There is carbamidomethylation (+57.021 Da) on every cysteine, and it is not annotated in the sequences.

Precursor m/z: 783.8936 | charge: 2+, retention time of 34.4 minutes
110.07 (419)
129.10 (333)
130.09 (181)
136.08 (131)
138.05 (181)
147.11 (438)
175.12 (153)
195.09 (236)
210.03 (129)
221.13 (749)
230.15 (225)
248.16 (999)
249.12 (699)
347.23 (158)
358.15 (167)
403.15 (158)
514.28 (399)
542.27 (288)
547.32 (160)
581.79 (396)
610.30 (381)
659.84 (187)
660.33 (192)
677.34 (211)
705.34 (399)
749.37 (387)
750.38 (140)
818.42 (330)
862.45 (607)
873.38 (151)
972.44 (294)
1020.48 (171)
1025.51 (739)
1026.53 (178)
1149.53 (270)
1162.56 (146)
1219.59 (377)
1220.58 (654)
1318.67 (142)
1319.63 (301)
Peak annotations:
* 110.07 = imm. H
* 129.10 = y1-H2O
* 130.09 = y1-NH3
* 136.08 = imm. Y
* 147.11 = y1
* 195.09 = GH internal
* 221.13 = a2
* 230.15 = y2-H2O
* 248.16 = y2
* 249.12 = b2
* 347.23 = y3
* 358.15 = GHY internal
* 514.28 = a5
* 542.27 = b5
* 547.32 = y5
* 581.79 = y10++
* 610.30 = y11++
* 659.84 = y12++
* 660.33 = y12++ 13C
* 677.34 = a6
* 705.34 = b6
* 749.37 = y7
* 818.42 = b7
* 862.45 = y8
* 1020.48 = b9
* 1025.51 = y9
* 1149.53 = b10
* 1219.59 = y11
* 1220.58 = b11
* 1318.67 = y12
* 1319.63 = b12
Top candidate: TFVGHYISDEAVTK
Probability correct: 99%
Monoisotopic mass: 1565.7726 Da
Mass error: +0.0 ppm
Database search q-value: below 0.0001
Source protein: C-22 sterol desaturase ERG5A (ERG5A, I1RE80)
Protein positions: 217-230
Measured neutral mass: 1565.773 Da

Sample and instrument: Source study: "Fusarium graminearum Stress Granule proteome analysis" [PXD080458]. Taxon: Fusarium graminearum. Conditions of this sample: extract: stress granule-enriched fraction. Proteins were cut into peptides with trypsin. Recorded on Q Exactive.